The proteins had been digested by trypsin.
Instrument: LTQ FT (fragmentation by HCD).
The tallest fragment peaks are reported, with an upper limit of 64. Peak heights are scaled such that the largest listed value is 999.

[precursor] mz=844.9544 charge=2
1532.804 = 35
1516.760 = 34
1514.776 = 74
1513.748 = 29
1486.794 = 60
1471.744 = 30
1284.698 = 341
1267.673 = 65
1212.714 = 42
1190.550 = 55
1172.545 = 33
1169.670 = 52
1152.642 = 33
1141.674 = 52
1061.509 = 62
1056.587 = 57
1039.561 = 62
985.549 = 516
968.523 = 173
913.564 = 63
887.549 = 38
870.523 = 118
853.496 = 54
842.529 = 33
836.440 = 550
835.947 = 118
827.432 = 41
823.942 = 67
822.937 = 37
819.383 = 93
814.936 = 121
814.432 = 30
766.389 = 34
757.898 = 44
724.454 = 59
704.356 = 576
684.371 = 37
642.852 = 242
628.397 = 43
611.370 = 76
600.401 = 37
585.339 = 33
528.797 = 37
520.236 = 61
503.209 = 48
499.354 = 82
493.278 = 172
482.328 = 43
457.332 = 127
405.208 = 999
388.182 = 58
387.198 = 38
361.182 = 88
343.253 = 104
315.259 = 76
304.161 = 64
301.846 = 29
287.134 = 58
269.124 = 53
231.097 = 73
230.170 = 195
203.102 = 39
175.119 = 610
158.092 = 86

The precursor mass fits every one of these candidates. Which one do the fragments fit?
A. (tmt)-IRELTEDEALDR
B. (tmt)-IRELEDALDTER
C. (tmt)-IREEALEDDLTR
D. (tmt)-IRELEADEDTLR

Candidate B.

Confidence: secure, 99%
What each peak is: y1-17 (158.092) | y1 (175.119) | int TE-28 (203.102) | whole tag (230.170) | int TE (231.097) | y2-17 (287.134) | y2 (304.161) | a1 (315.259) | b1 (343.253) | y3-18 (387.198) | y3-17 (388.182) | y3 (405.208) | b2-17 (482.328) | b6^2 (493.278) | b2 (499.354) | y4-17 (503.209) | y4 (520.236) | b7^2 (528.797) | b8^2 (585.339) | a3 (600.401) | b3-17 (611.370) | b3 (628.397) | b9^2 (642.852) | b10-18^2 (684.371) | y6 (704.356) | b4-17 (724.454) | b11^2 (757.898) | y7 (819.383) | precursor-18^2 (835.947) | precursor-17^2 (836.440) | a5 (842.529) | b5-17 (853.496) | b5 (870.523) | b6-17 (968.523) | b6 (985.549) | b7-17 (1039.561) | b7 (1056.587) | y9 (1061.509) | a8 (1141.674) | b8-17 (1152.642) | b8 (1169.670) | y10-18 (1172.545) | y10 (1190.550) | b9-17 (1267.673) | b9 (1284.698) | a11 (1486.794) | b11 (1514.776)